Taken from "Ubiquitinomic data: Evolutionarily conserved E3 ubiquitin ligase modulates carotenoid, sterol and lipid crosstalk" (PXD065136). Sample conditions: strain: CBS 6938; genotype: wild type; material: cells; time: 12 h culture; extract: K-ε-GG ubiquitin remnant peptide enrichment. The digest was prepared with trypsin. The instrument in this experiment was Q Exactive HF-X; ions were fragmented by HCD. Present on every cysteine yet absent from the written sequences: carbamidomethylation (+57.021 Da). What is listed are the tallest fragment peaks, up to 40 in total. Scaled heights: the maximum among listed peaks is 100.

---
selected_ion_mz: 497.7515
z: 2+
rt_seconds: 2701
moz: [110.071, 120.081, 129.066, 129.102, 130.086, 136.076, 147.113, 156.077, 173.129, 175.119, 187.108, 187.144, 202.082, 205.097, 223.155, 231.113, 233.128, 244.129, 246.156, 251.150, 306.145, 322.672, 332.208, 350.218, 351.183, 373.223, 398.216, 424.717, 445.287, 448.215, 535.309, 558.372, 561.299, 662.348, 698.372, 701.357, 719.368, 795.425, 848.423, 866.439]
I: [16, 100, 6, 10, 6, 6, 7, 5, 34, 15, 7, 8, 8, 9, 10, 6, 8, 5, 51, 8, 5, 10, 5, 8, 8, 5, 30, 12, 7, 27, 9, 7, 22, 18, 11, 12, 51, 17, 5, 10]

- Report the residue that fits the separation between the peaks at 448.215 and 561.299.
  For a gap of 113.084, the match is leucine or isoleucine (L/I), with residue mass 113.084.

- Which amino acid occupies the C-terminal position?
  Arginine (R).

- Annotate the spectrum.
  120.08 is F immonium, 719.37 is y7, 246.16 is y2, 448.22 is y4, 561.30 is y5, 662.35 is y6, 175.12 is y1, 701.36 is y7-H2O, 424.72 is y8-H2O++, 322.67 is y6-H2O++, 866.44 is y8, 205.10 is internal FG, 351.18 is y7-H2O++, 129.07 is b2, 306.15 is internal FGT, 848.42 is y8-H2O

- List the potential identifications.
  GAFGTLSDAR
Confidence: 99%
Close rivals: -

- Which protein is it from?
  Polyadenylate-binding protein (A0A0F7ST56), residues 438 to 447.

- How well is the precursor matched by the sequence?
  The calculated value is m/z 497.7513, and the resulting error is +0.5 ppm.